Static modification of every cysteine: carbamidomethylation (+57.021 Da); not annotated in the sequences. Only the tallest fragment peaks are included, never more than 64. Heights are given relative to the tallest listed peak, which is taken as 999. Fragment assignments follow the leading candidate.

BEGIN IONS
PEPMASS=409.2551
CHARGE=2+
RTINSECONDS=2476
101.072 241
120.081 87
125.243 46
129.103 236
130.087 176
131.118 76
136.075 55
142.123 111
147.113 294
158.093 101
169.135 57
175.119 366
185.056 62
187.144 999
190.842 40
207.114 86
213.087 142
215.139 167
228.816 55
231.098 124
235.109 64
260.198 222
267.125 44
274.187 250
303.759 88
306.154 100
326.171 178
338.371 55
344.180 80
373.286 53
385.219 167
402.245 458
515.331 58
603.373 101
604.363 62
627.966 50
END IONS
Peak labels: 147.113 (y1+ +K) | 260.198 (y2+ +L) | 373.286 (y3+ +I) | 603.373 (y5+ +ET) | 215.139 (b2+ +TI) | 344.180 (b3+ +E) | 129.103 (y1-H2O+) | 130.087 (y1-NH3+) | 326.171 (b3-H2O+) | 187.144 (a2+) | 213.087 (internal ET-H2O) | 231.098 (internal ET)
Top hit: TIETILK, 95%
Modified residues: none
Cleavages seen: 5 of 6
Residues whose order the peaks leave open: T1-I2

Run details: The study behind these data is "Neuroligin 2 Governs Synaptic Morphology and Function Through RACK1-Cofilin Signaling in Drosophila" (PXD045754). Species of origin: Drosophila melanogaster. Experimental condition: extract: affinity pull-down. Proteins were digested with trypsin. Peptides were fragmented with HCD and the spectra were recorded on Q Exactive.